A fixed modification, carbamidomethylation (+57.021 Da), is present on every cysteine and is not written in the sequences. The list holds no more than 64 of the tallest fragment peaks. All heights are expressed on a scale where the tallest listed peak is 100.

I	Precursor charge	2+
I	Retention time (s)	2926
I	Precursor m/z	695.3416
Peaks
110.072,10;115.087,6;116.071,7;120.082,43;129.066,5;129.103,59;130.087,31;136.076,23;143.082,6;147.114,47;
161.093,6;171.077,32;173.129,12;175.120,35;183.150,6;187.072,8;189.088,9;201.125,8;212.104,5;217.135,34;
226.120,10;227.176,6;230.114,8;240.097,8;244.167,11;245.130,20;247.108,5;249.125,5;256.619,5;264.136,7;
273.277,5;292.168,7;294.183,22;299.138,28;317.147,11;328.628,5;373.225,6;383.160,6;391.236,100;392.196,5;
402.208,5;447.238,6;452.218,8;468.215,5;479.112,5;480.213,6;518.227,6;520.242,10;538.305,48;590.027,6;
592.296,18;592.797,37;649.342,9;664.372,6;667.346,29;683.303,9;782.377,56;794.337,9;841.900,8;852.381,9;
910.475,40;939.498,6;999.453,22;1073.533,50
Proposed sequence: STQYKDEFPFK [almost certain]
Modifications: none | Monoisotopic mass: 1388.6612 Da | Precursor mass error: +5.3 ppm | Protein match: Stabilizer of axonemal microtubules 5 (SAXO5, Q8NA69) | Residues: 448-458 | Taxon: Homo sapiens
Explained peaks: y3 at 391.236; y1-H2O at 129.103; y6 at 782.377; y8 at 1073.533; y4 at 538.305; y1 at 147.114; F immonium at 120.082; y7 at 910.475; int. FP-CO at 217.135; b2-H2O at 171.077; y1-NH3 at 130.087; y5 at 667.346; b3-H2O at 299.138; Y immonium at 136.076; b8 at 999.453; y2 at 294.183; int. FP at 245.130; y9-H2O++ at 592.296; b3 at 317.147; int. KDEF at 520.242; b7 at 852.381; y5-H2O at 649.342; b2 at 189.088; int. TQ at 230.114; a4 at 452.218; int. YK at 292.168; b4 at 480.213; y3-H2O at 373.225; a2 at 161.093; int. FPF at 392.196; int. TQ-H2O at 212.104

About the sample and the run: Derived from Homo sapiens. Fragmentation | HCD.